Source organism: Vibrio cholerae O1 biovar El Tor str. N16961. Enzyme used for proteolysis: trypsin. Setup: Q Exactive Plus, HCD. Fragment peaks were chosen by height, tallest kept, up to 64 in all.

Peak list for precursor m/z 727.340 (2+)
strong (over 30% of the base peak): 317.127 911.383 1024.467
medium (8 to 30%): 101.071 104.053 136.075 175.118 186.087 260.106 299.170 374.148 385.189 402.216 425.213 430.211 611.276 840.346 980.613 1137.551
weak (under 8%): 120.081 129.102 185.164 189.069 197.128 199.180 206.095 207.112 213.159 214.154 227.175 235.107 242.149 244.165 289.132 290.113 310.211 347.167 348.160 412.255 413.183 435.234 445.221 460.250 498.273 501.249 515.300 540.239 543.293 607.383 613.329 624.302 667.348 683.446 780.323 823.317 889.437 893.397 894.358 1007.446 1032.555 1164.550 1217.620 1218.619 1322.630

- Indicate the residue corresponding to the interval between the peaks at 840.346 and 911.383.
  The match is alanine (A): gap 71.037, residue mass 71.037.

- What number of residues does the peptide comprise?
  It has 13 residues.

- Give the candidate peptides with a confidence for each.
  {"MGQLIANDADSYR": "very strong"}

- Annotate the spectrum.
  101.071	Q immonium
104.053	M immonium
136.075	Y immonium
175.118	y1
186.087	internal GQ
189.069	b2
199.180	internal LI-CO
214.154	internal QL-CO
227.175	internal LI
242.149	internal QL
289.132	a3
299.170	internal GQL
317.127	b3
402.216	a4
412.255	internal GQLI
413.183	b4-NH3
425.213	y3
430.211	b4
515.300	a5
540.239	y4
543.293	b5
611.276	y5
624.302	y11-H2O++
823.317	y7-NH3
840.346	y7
894.358	y8-NH3
911.383	y8
1007.446	y9-NH3
1024.467	y9
1137.551	y10
1322.630	y12